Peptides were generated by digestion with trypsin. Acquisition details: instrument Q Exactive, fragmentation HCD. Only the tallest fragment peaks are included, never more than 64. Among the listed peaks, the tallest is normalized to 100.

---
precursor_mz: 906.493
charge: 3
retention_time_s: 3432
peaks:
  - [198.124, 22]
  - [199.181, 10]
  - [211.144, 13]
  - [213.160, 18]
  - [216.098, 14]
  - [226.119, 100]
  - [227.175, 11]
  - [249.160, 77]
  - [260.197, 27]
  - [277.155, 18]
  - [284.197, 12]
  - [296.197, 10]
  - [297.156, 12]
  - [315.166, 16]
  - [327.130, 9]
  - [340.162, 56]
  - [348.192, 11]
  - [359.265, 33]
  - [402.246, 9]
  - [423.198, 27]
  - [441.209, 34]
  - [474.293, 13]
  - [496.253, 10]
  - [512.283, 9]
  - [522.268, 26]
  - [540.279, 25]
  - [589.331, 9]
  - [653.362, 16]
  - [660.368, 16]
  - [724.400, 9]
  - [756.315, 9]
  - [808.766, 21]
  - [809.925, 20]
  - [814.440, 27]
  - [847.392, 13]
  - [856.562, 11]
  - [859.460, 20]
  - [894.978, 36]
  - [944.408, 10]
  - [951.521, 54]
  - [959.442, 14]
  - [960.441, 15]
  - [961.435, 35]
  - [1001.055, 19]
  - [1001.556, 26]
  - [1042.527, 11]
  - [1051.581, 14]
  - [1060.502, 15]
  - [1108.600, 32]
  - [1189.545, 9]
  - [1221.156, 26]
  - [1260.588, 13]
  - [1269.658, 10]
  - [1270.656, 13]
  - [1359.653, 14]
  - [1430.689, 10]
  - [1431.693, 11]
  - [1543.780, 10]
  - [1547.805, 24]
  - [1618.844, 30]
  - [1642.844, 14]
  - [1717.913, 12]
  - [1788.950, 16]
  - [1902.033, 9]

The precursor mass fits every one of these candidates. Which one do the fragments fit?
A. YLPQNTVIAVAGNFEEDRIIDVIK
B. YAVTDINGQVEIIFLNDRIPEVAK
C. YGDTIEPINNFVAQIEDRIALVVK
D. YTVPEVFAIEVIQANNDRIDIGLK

The answer is A, YLPQNTVIAVAGNFEEDRIIDVIK.

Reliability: near certain
Peak identities: 249.160 a(2), 340.162 internal-PQN, 951.521 y(17)(2+), 894.978 y(16)(2+), 441.209 internal-PQNT, 359.265 y(3), 1108.600 y(20)(2+), 1618.844 y(14), 814.440 y(22)(3+), 260.197 y(2), 1221.156 y(22)(2+), 1001.556 y(18)(2+) iso1, 540.279 internal-PQNTV, 1547.805 y(13), 859.460 y(15)(2+), 809.925 y(14)(2+), 1001.055 y(18)(2+), 277.155 b(2), 1788.950 y(16), 653.362 internal-PQNTVI, 315.166 internal-NTV, 1051.581 y(19)(2+), 474.293 y(4), 284.197 internal-VIA, 1717.913 y(15), 297.156 internal-NTV-18, 856.562 y(7), 1902.033 y(17)